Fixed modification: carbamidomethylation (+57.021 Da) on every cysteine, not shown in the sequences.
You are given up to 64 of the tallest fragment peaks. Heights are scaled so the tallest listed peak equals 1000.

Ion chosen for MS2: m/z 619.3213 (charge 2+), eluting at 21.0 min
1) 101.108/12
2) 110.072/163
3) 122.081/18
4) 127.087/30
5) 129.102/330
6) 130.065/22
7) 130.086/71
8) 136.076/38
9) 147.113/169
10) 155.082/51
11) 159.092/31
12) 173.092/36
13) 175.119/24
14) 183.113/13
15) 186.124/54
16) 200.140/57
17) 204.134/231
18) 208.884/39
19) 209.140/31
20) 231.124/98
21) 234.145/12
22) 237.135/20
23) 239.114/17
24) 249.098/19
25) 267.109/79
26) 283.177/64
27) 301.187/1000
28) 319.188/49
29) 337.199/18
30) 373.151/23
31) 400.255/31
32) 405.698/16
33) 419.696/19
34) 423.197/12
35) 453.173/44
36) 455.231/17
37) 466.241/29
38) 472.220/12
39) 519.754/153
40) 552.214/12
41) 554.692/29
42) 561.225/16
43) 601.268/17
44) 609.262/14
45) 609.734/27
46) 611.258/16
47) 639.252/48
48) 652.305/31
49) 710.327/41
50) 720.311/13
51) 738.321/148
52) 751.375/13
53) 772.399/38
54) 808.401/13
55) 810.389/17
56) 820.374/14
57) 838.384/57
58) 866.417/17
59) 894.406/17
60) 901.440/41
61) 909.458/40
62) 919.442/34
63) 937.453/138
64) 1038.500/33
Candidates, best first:
* AKHEGEWVPGK | near certain, 99%
PTMs: none
Chemical formula: C56H84N16O16
Calculated mass: 1236.6251 Da
Precursor mass error: +2.4 ppm
Cleavages seen: 8 of 10
Stretches of unproven order: A1-K2, G5-E6
Annotation: y3 301.187, y1-H2O 129.102, y2 204.134, y1 147.113, imm(H) 110.072, y9(2+) 519.754, b8 937.453, int HE 267.109, y1-NH3 130.086, y3-H2O 283.177, b7 838.384, b2 200.140, y2-H2O 186.124, int PG 155.082, b3-H2O 319.188, int HEGE 453.173, y8 901.440, a8 909.458, y7 772.399, b8-H2O 919.442, y9 1038.500, y4 400.255, b6 652.305, imm(W) 159.092, int PG-CO 127.087, b4 466.241, int GEW 373.151, b7(2+) 419.696, int HE-H2O 249.098, b3 337.199, int HE-CO 239.114, a7 810.389, b7-H2O 820.374, b2-NH3 183.113, imm(K) 101.108, int GEWV 472.220

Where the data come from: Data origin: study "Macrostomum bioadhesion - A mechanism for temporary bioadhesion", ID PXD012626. The sample was sourced from Macrostomum lignano. Recorded for this sample: strain: DV1. The proteins underwent trypsin digestion. Data were collected with HCD fragmentation on Q Exactive.